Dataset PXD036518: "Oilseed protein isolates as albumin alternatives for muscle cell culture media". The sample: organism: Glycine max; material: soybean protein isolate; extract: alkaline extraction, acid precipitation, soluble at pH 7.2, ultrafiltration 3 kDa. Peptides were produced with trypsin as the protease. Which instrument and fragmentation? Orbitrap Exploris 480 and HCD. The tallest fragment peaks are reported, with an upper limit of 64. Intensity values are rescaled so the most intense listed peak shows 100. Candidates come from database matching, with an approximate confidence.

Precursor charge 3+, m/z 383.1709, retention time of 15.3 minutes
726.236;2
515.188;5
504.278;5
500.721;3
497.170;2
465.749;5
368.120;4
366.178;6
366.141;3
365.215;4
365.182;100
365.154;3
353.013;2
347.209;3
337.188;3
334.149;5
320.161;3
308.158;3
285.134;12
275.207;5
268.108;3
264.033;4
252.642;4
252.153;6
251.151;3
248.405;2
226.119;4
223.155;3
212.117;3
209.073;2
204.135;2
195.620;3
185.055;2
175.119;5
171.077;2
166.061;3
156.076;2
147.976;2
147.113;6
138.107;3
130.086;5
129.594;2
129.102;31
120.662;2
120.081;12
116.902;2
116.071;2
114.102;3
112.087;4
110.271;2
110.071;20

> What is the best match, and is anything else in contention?
FHDDEGGDKK [0.99]

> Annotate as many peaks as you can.
Imm-H = 110.071 | Imm-F = 120.081 | y1-H2O = 129.102 | y2-NH3^2+ = 129.594 | y1-NH3 = 130.086 | y2^2+ = 138.107 | y1 = 147.113 | y3^2+ = 195.620 | y5^2+ = 252.642 | y2 = 275.207 | b2 = 285.134 | y6-H2O^2+ = 308.158 | y9^3+ = 334.149 | HDD internal = 368.120 | y9^2+ = 500.721 | y5 = 504.278 | b4 = 515.188